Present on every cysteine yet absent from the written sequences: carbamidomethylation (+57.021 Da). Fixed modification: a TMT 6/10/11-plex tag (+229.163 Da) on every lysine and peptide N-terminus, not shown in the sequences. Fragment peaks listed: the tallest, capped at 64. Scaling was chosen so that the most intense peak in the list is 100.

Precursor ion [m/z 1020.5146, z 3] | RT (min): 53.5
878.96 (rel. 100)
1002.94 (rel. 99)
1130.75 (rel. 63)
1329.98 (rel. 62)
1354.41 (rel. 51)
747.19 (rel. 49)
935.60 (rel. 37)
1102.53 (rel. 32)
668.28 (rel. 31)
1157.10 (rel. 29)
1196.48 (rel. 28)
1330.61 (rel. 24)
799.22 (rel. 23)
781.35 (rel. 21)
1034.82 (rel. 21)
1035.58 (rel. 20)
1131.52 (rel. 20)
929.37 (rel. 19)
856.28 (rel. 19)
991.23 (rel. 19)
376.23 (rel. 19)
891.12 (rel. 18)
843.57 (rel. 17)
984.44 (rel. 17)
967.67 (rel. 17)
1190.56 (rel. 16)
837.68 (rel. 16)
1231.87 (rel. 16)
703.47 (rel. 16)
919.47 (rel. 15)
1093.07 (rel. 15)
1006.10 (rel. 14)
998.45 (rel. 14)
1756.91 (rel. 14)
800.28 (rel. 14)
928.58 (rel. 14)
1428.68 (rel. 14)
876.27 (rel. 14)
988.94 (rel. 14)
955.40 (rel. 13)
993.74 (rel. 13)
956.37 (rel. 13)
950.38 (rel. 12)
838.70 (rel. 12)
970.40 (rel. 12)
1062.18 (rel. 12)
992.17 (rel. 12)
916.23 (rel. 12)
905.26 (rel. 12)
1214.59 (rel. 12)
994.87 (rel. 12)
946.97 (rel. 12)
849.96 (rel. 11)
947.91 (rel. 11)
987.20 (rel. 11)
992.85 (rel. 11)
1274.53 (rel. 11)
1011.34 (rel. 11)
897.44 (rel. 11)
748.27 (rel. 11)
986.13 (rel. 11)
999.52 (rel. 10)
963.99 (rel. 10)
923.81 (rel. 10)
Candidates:
#1 MIQTPDADLDVTNIIQADEPTTLTTN [0.90]
Modified residues: only the fixed ones
Elemental formula: C127[13C]4H216N31[15N]O49S
Calculated monoisotopic mass: 3058.5219 Da
Intensity explained: 33%
Backbone bonds with an ion: 8 of 25
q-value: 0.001
Protein match: Aminoacyl tRNA synthase complex-interacting multifunctional protein 2 (AIMP2, Q13155)
Species: Homo sapiens
Measured neutral mass: 3058.522 Da
Peptide ends: one end was not made by the enzyme
Order not shown by the fragments: M1-L9, D10-V11, T12-I14, P20-N26
Fragment ions:
* 747.19 = y7+
* 748.27 = y7+ isotope
* 876.27 = y8+
* 878.96 = b14++
* 935.60 = b15++
* 991.23 = y9+
* 992.17 = y9+ isotope
* 1034.82 = b17++
* 1062.18 = y10+
* 1157.10 = b19++
* 1190.56 = y11+
* 1196.48 = b9-H2O+ or b20-H2O++
* 1214.59 = b9+
* 1354.41 = b23-H2O++
* 1428.68 = b11+
* 1756.91 = b14+

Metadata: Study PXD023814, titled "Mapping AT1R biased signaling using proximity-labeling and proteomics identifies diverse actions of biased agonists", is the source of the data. Taxonomy: Homo sapiens. The study maps proteins near the angiotensin II type 1 receptor (AT1R) after stimulation with six ligands of different bias (full agonist, partial agonist, G protein-biased and beta-arrestin-biased agonists) at 90 s, 10 min and 60 min, using APEX peroxidase proximity labeling in receptor-overexpressing cells. Biotinylated proteins were enriched and quantified by multiplexed TMT proteomics, with four independent experiments per time point. Conditions of this sample: material: cells (streptavidin-enriched proximity-labeled proteins); genotype: doxycycline-inducible AT1R-APEX overexpression; extract: biotin-streptavidin enrichment; method: TMT multiplexed labeling, Orbitrap. Enzymatic digestion was performed using trypsin. The peptide ions were fragmented by CID. MS2 resolution: low (0.5 m/z tolerance).